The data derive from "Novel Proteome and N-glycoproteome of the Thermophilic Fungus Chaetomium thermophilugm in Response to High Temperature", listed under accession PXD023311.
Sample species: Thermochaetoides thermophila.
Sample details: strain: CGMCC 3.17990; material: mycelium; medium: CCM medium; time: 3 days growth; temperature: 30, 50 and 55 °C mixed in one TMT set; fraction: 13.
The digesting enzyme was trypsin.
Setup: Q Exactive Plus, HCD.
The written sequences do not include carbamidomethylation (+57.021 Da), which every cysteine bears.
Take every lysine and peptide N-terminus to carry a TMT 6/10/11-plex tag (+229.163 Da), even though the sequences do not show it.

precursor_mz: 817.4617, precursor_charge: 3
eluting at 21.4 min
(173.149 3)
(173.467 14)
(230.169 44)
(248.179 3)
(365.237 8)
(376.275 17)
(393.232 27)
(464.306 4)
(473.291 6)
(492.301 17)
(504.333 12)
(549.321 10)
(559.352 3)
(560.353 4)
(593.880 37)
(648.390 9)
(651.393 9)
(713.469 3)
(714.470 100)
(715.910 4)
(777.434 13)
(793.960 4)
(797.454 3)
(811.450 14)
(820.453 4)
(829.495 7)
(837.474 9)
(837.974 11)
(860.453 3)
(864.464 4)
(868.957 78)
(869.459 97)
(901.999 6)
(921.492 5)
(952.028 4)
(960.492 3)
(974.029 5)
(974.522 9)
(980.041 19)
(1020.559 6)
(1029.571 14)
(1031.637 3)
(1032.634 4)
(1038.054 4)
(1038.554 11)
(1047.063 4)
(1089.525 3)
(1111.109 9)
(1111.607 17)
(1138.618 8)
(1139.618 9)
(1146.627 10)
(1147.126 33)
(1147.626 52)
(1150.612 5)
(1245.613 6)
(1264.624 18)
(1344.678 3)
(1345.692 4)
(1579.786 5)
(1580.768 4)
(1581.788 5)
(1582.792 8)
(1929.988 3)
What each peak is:
| m/z | ion |
|---|---|
| 376.275 | y1 |
| 504.333 | y2 |
| 714.470 | y4 |
| 829.495 | y5 |
| 593.880 | y6++ |
| 651.393 | y7++ |
| 715.910 | y8++ |
| 793.960 | y10++ |
| 837.474 | y11++ |
| 901.999 | y12++ |
| 980.041 | y14++ |
| 1029.571 | y15++ |
| 393.232 | b1 |
| 492.301 | b2 |
| 549.321 | b3 |
| 648.390 | b4 |
| 777.434 | b5 |
| 864.464 | b6 |
| 921.492 | b7 |
| 1020.559 | b8 |
| 1264.624 | b10 |
| 811.450 | b11++ |
| 868.957 | b12++ |
| 974.029 | b14++ |
| 1038.054 | b15++ |
| 365.237 | a1 |
| 464.306 | a2 |
| 473.291 | int. DK |
| 230.169 | tag ion |
| 837.974 | y11++ iso1 |
| 869.459 | b12++ iso1 |
Top candidate: YVGVESGVEDKDPLQK [very strong, 99%]
PTMs: only the fixed ones
Precursor mass error: -1.6 ppm
Explained intensity: 70%
Protein match: cAMP-dependent protein kinase regulatory subunit (CTHT_0052350, G0SDM9)
Residues: 376-391
Neutral mass: 2449.363 Da
Stretches of unproven order: P13-L14